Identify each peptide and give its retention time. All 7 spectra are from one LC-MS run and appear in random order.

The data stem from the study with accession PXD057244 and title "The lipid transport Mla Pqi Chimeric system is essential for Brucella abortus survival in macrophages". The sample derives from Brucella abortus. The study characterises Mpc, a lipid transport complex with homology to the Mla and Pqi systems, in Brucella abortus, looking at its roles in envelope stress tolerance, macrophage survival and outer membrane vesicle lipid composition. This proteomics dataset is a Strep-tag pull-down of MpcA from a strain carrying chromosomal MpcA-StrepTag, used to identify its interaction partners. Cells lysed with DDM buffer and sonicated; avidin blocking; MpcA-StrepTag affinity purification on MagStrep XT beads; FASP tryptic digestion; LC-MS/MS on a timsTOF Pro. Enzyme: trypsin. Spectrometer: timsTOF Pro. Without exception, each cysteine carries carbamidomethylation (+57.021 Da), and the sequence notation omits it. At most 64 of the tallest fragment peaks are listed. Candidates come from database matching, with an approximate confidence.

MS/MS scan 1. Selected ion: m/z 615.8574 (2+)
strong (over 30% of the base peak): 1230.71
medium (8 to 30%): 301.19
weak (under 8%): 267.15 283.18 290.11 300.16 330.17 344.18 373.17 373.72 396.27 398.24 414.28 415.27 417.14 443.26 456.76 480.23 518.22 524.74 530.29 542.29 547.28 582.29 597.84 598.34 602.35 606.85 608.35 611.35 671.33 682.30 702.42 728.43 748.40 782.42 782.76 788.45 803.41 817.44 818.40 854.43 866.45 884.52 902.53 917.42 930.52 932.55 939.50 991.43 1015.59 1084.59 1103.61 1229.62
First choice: KSNLSVTSLPGK
Probability correct: 0.99
Interpreted peaks: 283.18 y3-H2O, 301.19 y3, 330.17 b3, 414.28 y4, 443.26 b4, 456.76 b9-H2O 2+, 530.29 b5, 602.35 y6, 606.85 parent-H2O 2+, 611.35 b6-H2O, 788.45 y8, 817.44 b8, 884.52 y9-NH3, 902.53 a9, 930.52 b9, 1015.59 y10, 1084.59 b11, 1230.71 parent
Elution time: 20.8 minutes

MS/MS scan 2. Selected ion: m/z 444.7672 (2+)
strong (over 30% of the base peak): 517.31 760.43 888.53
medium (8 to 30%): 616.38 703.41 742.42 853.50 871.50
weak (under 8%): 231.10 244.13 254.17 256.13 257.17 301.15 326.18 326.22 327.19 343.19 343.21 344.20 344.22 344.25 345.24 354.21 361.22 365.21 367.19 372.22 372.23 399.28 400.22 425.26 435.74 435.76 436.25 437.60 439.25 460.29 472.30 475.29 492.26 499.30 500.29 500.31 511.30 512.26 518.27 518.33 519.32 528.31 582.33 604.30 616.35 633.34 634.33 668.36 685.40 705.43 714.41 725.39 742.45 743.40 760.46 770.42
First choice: KGSVGVVSR
Probability correct: 0.99
Interpreted peaks: 244.13 int. GSV, 256.13 b3-NH3, 301.15 int. GSVG, 343.21 y3-H2O, 344.20 y3-NH3, 354.21 b4-H2O, 361.22 y3, 372.22 b4, 435.76 parent-H2O 2+, 436.25 parent-NH3 2+, 460.29 y4, 499.30 y5-H2O, 500.29 y5-NH3, 511.30 b6-NH3, 517.31 y5, 528.31 b6, 616.38 y6, 685.40 y7-H2O, 703.41 y7, 714.41 b8, 742.42 y8-H2O, 743.40 y8-NH3, 760.43 y8, 888.53 parent
Elution time: 9.2 minutes

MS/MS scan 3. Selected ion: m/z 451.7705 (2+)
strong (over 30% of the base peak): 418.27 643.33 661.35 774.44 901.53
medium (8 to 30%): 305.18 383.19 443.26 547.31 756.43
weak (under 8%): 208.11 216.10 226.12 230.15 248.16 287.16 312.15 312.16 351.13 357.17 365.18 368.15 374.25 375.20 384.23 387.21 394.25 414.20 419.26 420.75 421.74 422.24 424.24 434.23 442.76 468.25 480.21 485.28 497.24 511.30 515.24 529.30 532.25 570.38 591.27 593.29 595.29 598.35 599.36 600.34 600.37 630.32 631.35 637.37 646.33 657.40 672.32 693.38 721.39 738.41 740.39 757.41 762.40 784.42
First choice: KLNELGTK
Probability correct: 0.99
Interpreted peaks: 230.15 y2-H2O, 248.16 y2, 305.18 y3, 418.27 y4, 442.76 parent-H2O 2+, 443.26 parent-NH3 2+, 468.25 b4-NH3, 485.28 b4, 529.30 y5-H2O, 547.31 y5, 598.35 b5, 637.37 b6-H2O, 643.33 y6-H2O, 661.35 y6, 738.41 b7-H2O, 756.43 b7, 757.41 y7-NH3, 774.44 y7
Elution time: 10.0 minutes

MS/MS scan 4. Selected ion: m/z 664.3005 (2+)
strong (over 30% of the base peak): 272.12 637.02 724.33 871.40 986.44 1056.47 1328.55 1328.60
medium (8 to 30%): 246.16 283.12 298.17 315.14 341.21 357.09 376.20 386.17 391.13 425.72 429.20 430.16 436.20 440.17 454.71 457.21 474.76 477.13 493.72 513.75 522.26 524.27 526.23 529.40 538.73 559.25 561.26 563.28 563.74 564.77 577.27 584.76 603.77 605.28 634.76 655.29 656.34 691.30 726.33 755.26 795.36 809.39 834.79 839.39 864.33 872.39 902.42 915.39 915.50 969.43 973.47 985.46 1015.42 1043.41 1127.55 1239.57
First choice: AEAANFYDEAAR
Probability correct: 0.99
Interpreted peaks: 246.16 y2, 272.12 b3, 386.17 int. EAAN, 429.20 y4-NH3, 436.20 y7 2+, 440.17 b5-NH3, 457.21 b5, 561.26 y5, 655.29 parent-H2O 2+, 724.33 y6, 871.40 y7, 985.46 y8, 1056.47 y9
Elution time: 23.3 minutes

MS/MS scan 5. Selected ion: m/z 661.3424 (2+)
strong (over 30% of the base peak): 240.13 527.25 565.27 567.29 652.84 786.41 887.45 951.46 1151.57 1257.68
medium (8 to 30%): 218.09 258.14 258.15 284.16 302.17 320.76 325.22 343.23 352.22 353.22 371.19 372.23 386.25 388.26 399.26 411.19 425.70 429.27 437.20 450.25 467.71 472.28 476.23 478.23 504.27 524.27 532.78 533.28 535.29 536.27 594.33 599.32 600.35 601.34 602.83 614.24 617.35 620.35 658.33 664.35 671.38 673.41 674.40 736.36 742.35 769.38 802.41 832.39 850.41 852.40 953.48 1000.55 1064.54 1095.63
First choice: GLSLTDAVDKM[+15.9949]R
Probability correct: 0.99
Interpreted peaks: 240.13 b3-H2O, 258.14 b3, 258.15 y2-CH4SO, 302.17 int. SLT, 353.22 b4-H2O, 425.70 y7 2+, 450.25 y3, 472.28 b5, 476.23 y8 2+, 532.78 y9 2+, 565.27 y4, 567.29 y10-H2O 2+, 600.35 y5-CH4SO, 652.84 parent-NH3 2+, 658.33 b7, 664.35 y5, 671.38 y6-CH4SO, 786.41 y7-CH4SO, 832.39 y7-H2O, 850.41 y7, 951.46 y8, 1000.55 b10, 1064.54 y9, 1151.57 y10
Elution time: 25.6 minutes

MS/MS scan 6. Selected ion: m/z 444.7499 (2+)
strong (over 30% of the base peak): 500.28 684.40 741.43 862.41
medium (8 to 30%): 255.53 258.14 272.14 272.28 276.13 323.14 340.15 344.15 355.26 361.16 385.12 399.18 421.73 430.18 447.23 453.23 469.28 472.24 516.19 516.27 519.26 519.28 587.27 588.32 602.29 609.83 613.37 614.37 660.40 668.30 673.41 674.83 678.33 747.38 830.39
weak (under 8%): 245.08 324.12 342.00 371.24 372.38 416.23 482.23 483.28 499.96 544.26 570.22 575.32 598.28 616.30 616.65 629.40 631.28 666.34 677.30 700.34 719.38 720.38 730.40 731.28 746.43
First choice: FGALEVPR
Probability correct: 0.99
Interpreted peaks: 276.13 b3, 371.24 y3, 500.28 y4, 613.37 y5, 684.40 y6, 741.43 y7
Elution time: 30.4 minutes

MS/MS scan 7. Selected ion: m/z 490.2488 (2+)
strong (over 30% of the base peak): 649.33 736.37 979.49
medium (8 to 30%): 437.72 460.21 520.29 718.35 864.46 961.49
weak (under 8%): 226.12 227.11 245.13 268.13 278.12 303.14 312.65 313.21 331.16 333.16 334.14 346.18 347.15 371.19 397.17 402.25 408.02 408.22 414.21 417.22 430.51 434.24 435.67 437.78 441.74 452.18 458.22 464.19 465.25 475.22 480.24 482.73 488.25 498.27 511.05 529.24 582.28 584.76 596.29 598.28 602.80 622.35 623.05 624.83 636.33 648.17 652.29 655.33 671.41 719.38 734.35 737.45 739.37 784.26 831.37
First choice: DKSEMLTR
Probability correct: 0.98
Interpreted peaks: 226.12 b2-H2O, 245.13 int. ML, 331.16 b3, 346.18 int. MLT, 460.21 b4, 475.22 int. EMLT, 520.29 y4, 649.33 y5, 718.35 y6-H2O, 736.37 y6, 864.46 y7, 979.49 parent
Elution time: 11.5 minutes